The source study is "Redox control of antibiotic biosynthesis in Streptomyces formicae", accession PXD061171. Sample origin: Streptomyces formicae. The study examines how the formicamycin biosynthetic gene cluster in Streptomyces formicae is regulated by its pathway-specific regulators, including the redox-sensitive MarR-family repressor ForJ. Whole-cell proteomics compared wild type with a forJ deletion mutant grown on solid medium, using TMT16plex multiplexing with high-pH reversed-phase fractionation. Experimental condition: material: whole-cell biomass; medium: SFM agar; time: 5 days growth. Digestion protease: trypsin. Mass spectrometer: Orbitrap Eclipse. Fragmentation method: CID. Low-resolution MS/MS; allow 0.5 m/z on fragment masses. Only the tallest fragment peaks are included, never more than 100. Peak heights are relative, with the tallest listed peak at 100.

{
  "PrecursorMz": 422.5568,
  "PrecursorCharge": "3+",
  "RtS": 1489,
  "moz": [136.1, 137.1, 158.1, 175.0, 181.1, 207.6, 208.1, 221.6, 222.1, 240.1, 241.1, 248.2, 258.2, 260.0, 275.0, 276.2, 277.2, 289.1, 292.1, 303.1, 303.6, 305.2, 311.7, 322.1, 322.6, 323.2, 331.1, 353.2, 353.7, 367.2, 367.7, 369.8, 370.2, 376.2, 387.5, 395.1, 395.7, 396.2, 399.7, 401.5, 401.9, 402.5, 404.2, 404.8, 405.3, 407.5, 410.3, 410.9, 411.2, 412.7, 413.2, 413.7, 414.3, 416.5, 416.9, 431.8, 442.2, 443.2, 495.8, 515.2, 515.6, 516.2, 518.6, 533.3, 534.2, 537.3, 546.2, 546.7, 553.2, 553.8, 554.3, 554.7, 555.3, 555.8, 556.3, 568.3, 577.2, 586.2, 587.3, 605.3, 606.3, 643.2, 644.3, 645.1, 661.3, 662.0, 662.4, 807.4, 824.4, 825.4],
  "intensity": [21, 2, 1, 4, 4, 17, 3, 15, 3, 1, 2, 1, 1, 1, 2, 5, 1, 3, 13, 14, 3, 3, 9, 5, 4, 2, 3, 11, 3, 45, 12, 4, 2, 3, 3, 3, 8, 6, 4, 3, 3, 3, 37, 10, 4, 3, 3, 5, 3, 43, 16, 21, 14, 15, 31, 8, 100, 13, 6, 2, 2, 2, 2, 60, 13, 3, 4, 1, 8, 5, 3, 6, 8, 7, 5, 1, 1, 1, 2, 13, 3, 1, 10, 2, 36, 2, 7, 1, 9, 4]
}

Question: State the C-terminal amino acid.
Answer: R, arginine.

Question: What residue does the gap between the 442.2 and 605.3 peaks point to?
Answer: Observed 163.1, residue mass 163.1, matched to tyrosine (Y).

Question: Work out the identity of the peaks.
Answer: y1 +R 175.0; y2 +T 276.2; y3 +Q 404.2; y4 +E 533.3; y5 +Q 661.3; y5(2+) 331.1; y6 +Y 824.4; y6(2+) 412.7; b1 +(+304.21)-H 442.2; b1(2+) 221.6; b2 +Y 605.3; b2(2+) 303.1; b3(2+) +Q 367.2; b4(2+) +E 431.8; b5(2+) +Q 495.8; y5-NH3 644.3; parent-H2O(3+) 416.9; immonium Y 136.1; b1 isotope 443.2; y4 isotope 534.2; b2 isotope 606.3; y5-NH3 isotope 645.1; y6 isotope 825.4

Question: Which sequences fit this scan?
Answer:
1. (+304.21)-HYQEQTR, probability 99%

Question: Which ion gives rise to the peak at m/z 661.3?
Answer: The signal at m/z 661.3 corresponds to y5, namely the last 5 residues (QEQTR), charge 1+.

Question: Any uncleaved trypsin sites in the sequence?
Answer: Missed cleavages: none.

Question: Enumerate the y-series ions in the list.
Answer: y1, y2, y3, y4, y5 and y6.